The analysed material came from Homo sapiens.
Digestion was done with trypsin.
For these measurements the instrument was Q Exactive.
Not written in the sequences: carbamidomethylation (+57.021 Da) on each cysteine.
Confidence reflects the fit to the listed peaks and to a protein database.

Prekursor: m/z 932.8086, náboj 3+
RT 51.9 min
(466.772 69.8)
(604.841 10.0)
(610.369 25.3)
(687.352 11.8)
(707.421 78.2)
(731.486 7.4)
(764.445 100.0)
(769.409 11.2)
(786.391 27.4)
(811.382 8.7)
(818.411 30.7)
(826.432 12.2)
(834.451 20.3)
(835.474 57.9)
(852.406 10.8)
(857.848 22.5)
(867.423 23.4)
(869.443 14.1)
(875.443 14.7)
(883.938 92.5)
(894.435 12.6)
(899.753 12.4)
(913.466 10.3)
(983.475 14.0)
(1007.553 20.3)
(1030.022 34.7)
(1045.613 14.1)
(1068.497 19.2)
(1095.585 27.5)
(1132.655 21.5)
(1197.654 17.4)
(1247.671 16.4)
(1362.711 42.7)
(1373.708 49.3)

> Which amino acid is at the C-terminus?
Arginine [R].

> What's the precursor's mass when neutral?
Result 2795.404 Da; calc: (m/z − 1.00728) × 3.

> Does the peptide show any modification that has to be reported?
Yes, this peptide has phosphorylation on S1 and phosphorylation on S3.

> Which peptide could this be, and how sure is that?
S(ph)KS(ph)PPKVPIVIQDDSLPAGPPPQIR
Chance of being right: 0.99

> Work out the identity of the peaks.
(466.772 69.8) [y9²⁺]
(604.841 10.0) [b11-H3PO4²⁺]
(610.369 25.3) [y5]
(687.352 11.8) [unknown]
(707.421 78.2) [y6]
(731.486 7.4) [unknown]
(764.445 100.0) [y7]
(769.409 11.2) [unknown]
(786.391 27.4) [b7-H3PO4]
(811.382 8.7) [unknown]
(818.411 30.7) [unknown]
(826.432 12.2) [unknown]
(834.451 20.3) [y23³⁺]
(835.474 57.9) [y8]
(852.406 10.8) [unknown]
(857.848 22.5) [unknown]
(867.423 23.4) [unknown]
(869.443 14.1) [unknown]
(875.443 14.7) [unknown]
(883.938 92.5) [unknown]
(894.435 12.6) [unknown]
(899.753 12.4) [unknown]
(913.466 10.3) [unknown]
(983.475 14.0) [unknown]
(1007.553 20.3) [unknown]
(1030.022 34.7) [unknown]
(1045.613 14.1) [y10]
(1068.497 19.2) [unknown]
(1095.585 27.5) [b10-H3PO4]
(1132.655 21.5) [y11]
(1197.654 17.4) [unknown]
(1247.671 16.4) [y12]
(1362.711 42.7) [y13]
(1373.708 49.3) [unknown]